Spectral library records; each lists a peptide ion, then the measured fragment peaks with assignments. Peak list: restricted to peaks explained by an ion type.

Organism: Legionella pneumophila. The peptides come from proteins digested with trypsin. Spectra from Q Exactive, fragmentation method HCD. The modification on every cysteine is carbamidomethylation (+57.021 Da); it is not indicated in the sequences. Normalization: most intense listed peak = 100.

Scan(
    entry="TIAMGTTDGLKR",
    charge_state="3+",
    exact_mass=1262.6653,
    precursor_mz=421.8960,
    ions=[(104.053,5,"imm M"),(131.082,2,"internal GT-CO"),(157.134,1,"internal IA-CO"),(158.092,2,"y1-NH3"),(159.076,3,"internal GT"),(175.090,29,"internal AM-CO"),(175.119,9,"y1"),(185.129,2,"internal IA"),(187.144,100,"a2"),(189.069,2,"internal MG"),(203.085,9,"internal AM"),(215.139,17,"b2"),(260.106,3,"internal AMG"),(286.176,4,"b3"),(290.117,1,"internal MGT"),(303.214,2,"y2"),(336.195,1,"y6-H2O++"),(345.200,3,"y6++"),(386.719,1,"y7-H2O++"),(395.724,2,"y7++"),(415.230,4,"y8-H2O++"),(424.235,12,"y8++"),(473.319,14,"y4"),(480.751,3,"y9-H2O++"),(489.755,6,"y9++"),(516.268,2,"y10-H2O++"),(525.274,6,"y10++"),(588.346,9,"y5"),(689.394,14,"y6"),(790.441,6,"y7"),(829.453,5,"y8-H2O"),(847.463,42,"y8"),(978.503,2,"y9")]
)
Certainty: confident

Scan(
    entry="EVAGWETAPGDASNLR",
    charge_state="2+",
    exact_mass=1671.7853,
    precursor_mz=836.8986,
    ions=[(102.055,3,"a1"),(159.092,19,"imm W"),(171.113,3,"internal VA"),(175.119,4,"y1"),(201.123,14,"a2"),(211.108,3,"b2-H2O"),(216.113,3,"internal GW-CO"),(229.118,9,"b2"),(244.108,9,"internal GW"),(282.145,9,"b3-H2O"),(300.155,3,"b3"),(315.145,9,"internal AGW"),(316.129,6,"internal WE"),(339.166,4,"b4-H2O"),(357.177,5,"b4"),(373.150,4,"internal GWE"),(415.212,3,"y8++"),(444.188,9,"internal AGWE"),(489.278,3,"y4"),(515.261,8,"a5"),(525.246,9,"b5-H2O"),(543.257,4,"b5"),(560.315,22,"y5"),(672.299,5,"b6"),(732.363,3,"y7"),(826.373,3,"b8-H2O"),(829.416,100,"y8"),(900.453,24,"y9"),(1001.501,36,"y10"),(1112.532,6,"y11-H2O"),(1130.544,30,"y11"),(1316.622,4,"y12"),(1373.644,7,"y13"),(1444.681,3,"y14")]
)
Certainty: confident